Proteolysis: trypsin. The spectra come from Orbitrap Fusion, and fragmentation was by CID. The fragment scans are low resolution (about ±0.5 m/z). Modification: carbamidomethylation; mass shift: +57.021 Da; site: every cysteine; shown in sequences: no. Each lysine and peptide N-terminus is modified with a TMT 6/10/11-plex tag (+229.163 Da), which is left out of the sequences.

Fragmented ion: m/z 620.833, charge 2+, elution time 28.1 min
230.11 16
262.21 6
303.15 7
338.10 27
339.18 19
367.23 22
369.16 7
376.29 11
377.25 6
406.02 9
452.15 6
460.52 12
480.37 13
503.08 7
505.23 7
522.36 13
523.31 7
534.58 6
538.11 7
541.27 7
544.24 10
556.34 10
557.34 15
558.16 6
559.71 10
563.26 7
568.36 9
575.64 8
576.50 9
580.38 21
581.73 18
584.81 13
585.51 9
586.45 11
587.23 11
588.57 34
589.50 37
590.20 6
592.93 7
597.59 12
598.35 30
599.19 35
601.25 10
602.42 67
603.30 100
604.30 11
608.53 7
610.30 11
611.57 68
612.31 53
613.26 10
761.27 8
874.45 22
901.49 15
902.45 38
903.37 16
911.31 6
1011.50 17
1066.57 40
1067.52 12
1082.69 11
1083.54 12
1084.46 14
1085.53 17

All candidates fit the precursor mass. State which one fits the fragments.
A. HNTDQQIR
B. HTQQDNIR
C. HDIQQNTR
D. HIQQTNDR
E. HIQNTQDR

(D)
b and y ions matched: 4 for A, 3 for B, 3 for C, 8 for D and 6 for E.

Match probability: 90%
Matched peaks: parent-H2O++ (611.57); b7 (1066.57); y7 (874.45); b1 (367.23); a3 (580.38); b2 (480.37); b7 M+1 (1067.52); y6 (761.27); b3 (608.53); y4 (505.23); b3-H2O (590.20); a2 (452.15)